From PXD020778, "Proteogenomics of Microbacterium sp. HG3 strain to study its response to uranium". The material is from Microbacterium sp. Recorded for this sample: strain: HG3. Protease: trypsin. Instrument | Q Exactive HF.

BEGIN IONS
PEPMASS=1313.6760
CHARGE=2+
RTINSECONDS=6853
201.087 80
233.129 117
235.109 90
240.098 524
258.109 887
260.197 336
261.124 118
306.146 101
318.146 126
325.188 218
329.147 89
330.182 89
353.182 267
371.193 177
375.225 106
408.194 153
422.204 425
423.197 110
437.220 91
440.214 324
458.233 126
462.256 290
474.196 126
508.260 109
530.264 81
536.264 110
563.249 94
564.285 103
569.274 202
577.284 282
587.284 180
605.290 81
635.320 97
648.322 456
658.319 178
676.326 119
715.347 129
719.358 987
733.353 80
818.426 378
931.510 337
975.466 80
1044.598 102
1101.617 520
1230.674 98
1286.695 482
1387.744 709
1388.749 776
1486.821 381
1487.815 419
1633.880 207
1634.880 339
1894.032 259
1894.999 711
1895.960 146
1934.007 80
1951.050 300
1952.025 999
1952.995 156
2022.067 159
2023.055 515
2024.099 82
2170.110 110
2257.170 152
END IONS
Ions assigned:
- 260.197: y2 +IK
- 375.225: y3 +D
- 462.256: y4 +S
- 577.284: y5 +D
- 648.322: y6 +A
- 719.358: y7 +A
- 818.426: y8 +V
- 931.510: y9 +L
- 1044.598: y10 +L
- 1101.617: y11 +G
- 1286.695: y13 +GQ
- 1387.744: y14 +T
- 1486.821: y15 +V
- 1633.880: y16 +F
- 2022.067: y20
- 258.109: b2 +EQ
- 371.193: b3 +I
- 605.290: b5 +SF
- 676.326: b6 +A
- 733.353: b7 +G
- 1934.007: y19-NH3
- 240.098: b2-H2O
- 353.182: b3-H2O
- 440.214: b4-H2O
- 587.284: b5-H2O
- 658.319: b6-H2O
- 715.347: b7-H2O
- 975.466: b9-H2O
- 233.129: int. PY-CO
- 235.109: int. SF
- 261.124: int. PY
- 306.146: int. SFA
- 318.146: int. GPY
- 408.194: int. PYF
- 1388.749: y14 13C
- 1487.815: y15 13C
- 1634.880: y16 13C
Matches: {"EQISFAGPYFVTGQGLLVAADSDIK": "99%"}
Calculated mass: 2625.3326 Da
Error: +1.8 ppm
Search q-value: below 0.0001
Neutral mass: 2625.337 Da